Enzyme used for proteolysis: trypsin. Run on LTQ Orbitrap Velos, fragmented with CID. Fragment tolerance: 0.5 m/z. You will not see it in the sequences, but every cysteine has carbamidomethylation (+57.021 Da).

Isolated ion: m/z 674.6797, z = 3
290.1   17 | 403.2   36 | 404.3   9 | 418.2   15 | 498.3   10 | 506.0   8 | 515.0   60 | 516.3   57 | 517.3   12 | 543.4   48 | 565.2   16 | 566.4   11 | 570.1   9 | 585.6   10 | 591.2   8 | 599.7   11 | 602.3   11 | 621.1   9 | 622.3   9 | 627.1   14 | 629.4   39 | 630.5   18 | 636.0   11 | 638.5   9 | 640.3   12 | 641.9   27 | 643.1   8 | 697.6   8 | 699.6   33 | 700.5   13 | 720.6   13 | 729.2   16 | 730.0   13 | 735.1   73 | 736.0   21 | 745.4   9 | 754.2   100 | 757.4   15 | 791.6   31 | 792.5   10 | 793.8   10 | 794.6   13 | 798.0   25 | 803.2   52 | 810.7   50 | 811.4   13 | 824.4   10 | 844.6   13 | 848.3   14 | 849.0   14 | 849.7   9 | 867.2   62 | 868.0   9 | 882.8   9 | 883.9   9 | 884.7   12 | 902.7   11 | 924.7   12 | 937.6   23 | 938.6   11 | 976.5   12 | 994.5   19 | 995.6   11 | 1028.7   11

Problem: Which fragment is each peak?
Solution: y(2) +DR (290.1); y(3) +L (403.2); y(4) +I (516.3); y(5) +L (629.4); y(6) +Q (757.4); y(7) +S (844.6); y(9)++ +PS (515.0); y(10)++ +G (543.4); y(15)++ (803.2); y(17)++ +AQ (902.7); b(4) (418.2); b(5) +F (565.2); b(6) +G (622.3); b(8) +SD (824.4); b(10) +LG (994.5); b(14)++ (697.6); b(15)++ +L (754.2); b(16)++ +I (810.7); b(18)++ +LD (924.7); y(16)++ or b(17)++ (867.2); y(3) isotope (404.3); y(4) isotope (517.3); y(5) isotope (630.5); b(10) isotope (995.6)

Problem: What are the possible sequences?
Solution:
- AFAQFGSDLGPSSQLILDR	99%

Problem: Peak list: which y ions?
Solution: y2, y3, y4, y5, y6, y7, y9, y10, y15 and y17.

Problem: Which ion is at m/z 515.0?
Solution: At m/z 515.0 the ion is y(9)++, which denotes the last 9 residues (PSSQLILDR), charge 2+.

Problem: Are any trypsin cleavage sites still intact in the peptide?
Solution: Zero missed sites.